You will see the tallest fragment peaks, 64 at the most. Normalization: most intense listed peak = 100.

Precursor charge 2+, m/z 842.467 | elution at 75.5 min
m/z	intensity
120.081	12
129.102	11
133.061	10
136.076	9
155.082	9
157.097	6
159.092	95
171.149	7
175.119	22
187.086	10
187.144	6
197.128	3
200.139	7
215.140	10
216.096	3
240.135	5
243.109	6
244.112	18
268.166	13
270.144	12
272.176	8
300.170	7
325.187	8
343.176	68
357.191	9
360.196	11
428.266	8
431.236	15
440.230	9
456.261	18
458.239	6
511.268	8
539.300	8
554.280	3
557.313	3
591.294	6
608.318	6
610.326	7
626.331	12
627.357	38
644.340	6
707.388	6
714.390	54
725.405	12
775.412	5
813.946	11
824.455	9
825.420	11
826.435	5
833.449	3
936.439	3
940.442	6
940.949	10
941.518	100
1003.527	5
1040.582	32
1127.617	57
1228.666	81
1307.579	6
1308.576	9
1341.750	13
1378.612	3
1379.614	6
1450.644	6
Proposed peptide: VGWLTSVVQSPVAGQR, almost certain
Mods: none
Formula: C75H122N22O22
Protein match: Glycine cleavage system protein T (BHS09_31870, A0AAE6G5Z7)
Taxon: Myxococcus xanthus
Precursor neutral mass: 1682.919 Da
Order not fixed by the main ion series: V1-G2, V8-Q9, P11-V12, G14-Q15
Assigned peaks: {"175.119": "y1", "360.196": "y3", "431.236": "y4", "627.357": "y6", "714.390": "y7", "941.518": "y9", "1040.582": "y10", "1127.617": "y11", "1228.666": "y12", "1341.750": "y13", "157.097": "b2", "343.176": "b3", "456.261": "b4", "557.313": "b5", "644.340": "b6", "610.326": "y6-NH3", "825.420": "y8-NH3", "539.300": "b5-H2O", "626.331": "b6-H2O", "725.405": "b7-H2O", "129.102": "a2", "428.266": "a4", "187.144": "int LT-CO", "197.128": "int PV", "215.140": "int LT", "216.096": "int QS", "268.166": "int PVA", "272.176": "int WL-CO", "300.170": "int WL", "325.187": "int PVAG", "357.191": "int GWL", "458.239": "int GWLT", "159.092": "imm W"}

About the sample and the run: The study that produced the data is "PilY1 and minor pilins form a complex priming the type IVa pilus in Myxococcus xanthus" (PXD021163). The biological source of the sample is Myxococcus xanthus DK 1622. Cells lysed in 2% SLS at 95 °C, reduced (TCEP), alkylated (iodoacetamide), acetone precipitated, trypsin digested, C18 desalted; nanoLC C18 120 min gradient on Q Exactive Plus, data-dependent MS/MS, label-free quantification (iBAQ). The sample: strain: DK1622 derivative. Digestion of the proteins employed trypsin.